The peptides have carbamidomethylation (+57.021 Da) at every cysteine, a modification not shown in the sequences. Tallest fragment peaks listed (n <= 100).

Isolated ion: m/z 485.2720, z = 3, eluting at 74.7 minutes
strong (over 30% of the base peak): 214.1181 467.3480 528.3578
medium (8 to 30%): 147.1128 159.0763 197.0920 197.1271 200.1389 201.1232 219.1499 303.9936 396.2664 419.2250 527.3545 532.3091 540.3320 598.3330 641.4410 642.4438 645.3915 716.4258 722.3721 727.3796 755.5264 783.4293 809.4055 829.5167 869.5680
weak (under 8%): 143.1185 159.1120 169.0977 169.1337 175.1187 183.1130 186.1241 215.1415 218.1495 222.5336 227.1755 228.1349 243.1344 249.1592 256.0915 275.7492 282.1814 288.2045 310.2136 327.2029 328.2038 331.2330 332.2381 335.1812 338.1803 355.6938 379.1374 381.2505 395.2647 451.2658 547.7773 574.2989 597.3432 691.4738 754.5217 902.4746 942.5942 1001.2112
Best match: GTESHLLAILNGTK
Confidence: 0.99
Lower-ranked matches: nothing close
Mods: none | Chemical formula: C63H108N18O21 | Monoisotopic mass: 1452.7936 Da | Taxon: Bos taurus | Measured neutral mass: 1452.794 Da | Stretches of unproven order: G1-T2, E3-S4, N11-T13
Identified fragments: 147.1128 [y1]; 159.0763 [b2]; 419.2250 [y4]; 532.3091 [y5]; 540.3320 [y10 2+]; 645.3915 [y6]; 716.4258 [y7]; 829.5167 [y8]; 942.5942 [y9]

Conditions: Biological source: Bos taurus. Sample details: material: testes parenchyma. Digestion of the proteins employed trypsin. Acquisition details: instrument Q Exactive, fragmentation HCD.